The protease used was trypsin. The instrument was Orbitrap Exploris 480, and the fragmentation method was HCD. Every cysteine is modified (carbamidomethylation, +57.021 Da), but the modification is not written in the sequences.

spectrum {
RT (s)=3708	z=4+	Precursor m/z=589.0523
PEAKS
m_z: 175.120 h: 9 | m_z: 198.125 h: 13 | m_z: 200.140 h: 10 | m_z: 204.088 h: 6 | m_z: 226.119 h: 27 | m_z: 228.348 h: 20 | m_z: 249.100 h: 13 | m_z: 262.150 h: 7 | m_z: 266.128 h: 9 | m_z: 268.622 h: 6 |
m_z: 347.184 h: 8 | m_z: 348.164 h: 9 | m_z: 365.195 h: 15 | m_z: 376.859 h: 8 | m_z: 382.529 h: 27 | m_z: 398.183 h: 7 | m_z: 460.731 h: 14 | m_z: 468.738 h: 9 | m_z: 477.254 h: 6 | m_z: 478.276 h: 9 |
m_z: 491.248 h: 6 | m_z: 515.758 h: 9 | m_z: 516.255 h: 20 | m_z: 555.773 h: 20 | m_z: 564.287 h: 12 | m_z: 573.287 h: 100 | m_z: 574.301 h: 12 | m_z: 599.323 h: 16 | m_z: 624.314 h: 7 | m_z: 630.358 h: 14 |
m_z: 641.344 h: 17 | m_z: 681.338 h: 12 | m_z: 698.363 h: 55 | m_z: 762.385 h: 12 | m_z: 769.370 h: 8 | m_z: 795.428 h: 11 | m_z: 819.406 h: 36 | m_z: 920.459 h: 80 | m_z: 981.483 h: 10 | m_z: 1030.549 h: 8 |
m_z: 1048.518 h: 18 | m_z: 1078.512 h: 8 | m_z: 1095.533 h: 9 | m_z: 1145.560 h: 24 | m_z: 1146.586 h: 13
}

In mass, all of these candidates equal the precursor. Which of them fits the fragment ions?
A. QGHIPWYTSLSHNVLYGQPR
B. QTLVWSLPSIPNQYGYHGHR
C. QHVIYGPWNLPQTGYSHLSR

Candidate C. The matched b and y ions number 1 for A, 1 for B and 20 for C.

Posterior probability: 99%
Assigned peaks: {"y10²⁺": 573.287, "y8": 920.459, "b6": 698.363, "y7": 819.406, "internal PQ": 226.119, "y10³⁺": 382.529, "y10": 1145.560, "y9-NH3²⁺": 516.255, "y9": 1048.518, "b5": 641.344, "y5": 599.323, "b3": 365.195, "y8²⁺": 460.731, "internal PQ-CO": 198.125, "b2-NH3": 249.100, "y6": 762.385, "b6-NH3": 681.338, "y10-H2O²⁺": 564.287, "b7": 795.428, "b8": 981.483, "b4": 478.276, "b2": 266.128, "b3-NH3": 348.164, "y1": 175.120, "y9-H2O²⁺": 515.758, "b9": 1095.533, "b9-NH3": 1078.512, "b3-H2O": 347.184, "internal PWN": 398.183, "y2": 262.150, "b5-NH3": 624.314, "b8²⁺": 491.248}